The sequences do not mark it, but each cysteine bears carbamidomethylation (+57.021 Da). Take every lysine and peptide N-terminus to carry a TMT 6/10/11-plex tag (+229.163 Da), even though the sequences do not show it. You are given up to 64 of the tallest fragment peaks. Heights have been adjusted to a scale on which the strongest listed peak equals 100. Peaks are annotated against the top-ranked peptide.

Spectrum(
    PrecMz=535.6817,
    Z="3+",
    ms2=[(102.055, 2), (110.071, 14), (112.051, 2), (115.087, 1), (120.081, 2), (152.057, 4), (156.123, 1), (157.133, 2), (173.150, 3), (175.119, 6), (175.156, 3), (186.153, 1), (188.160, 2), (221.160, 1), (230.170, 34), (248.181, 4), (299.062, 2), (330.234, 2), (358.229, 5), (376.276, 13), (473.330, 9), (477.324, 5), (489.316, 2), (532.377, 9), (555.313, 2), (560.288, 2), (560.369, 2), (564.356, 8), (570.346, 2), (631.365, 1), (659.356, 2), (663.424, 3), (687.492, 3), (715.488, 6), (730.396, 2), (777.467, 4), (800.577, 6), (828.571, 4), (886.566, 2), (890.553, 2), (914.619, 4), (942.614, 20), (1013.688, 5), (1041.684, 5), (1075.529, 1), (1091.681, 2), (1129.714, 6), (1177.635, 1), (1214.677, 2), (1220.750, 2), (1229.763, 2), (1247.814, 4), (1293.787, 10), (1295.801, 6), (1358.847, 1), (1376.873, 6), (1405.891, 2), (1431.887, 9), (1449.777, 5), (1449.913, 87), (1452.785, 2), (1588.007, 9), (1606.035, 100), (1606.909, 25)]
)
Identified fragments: [(376.276, "y1"), (477.324, "y2"), (564.356, "y3"), (663.424, "y4"), (777.467, "y5"), (890.553, "y6"), (1247.814, "y7"), (358.229, "b1"), (715.488, "b2"), (828.571, "b3"), (942.614, "b4"), (1041.684, "b5"), (1229.763, "b7"), (330.234, "a1"), (687.492, "a2"), (800.577, "a3"), (914.619, "a4"), (1013.688, "a5"), (230.170, "intact tag")]
Top hit: QKLNVSTK [0.99]
Chemical formula: C63[13C]12H132N15[15N]3O19
Monoisotopic mass: 1604.0230 Da
Error: +0.2 ppm
Share of listed intensity explained: 27%
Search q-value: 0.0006
Source protein: Myosin-11 (MYH11, P35749)
Measured neutral mass: 1604.023 Da

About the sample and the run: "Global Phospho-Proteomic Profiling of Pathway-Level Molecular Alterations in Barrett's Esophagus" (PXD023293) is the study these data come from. The sample derives from Homo sapiens. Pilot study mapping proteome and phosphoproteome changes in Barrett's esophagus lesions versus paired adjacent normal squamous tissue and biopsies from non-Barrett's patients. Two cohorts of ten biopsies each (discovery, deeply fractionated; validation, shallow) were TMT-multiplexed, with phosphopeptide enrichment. Sample conditions: material: esophageal biopsy; multiplexed: Barrett's esophagus, paired adjacent normal and non-Barrett's control biopsies. Enzyme: trypsin. Instrument = Q Exactive HF-X. The software merged each recognised isotope cluster into one peak at charge 1.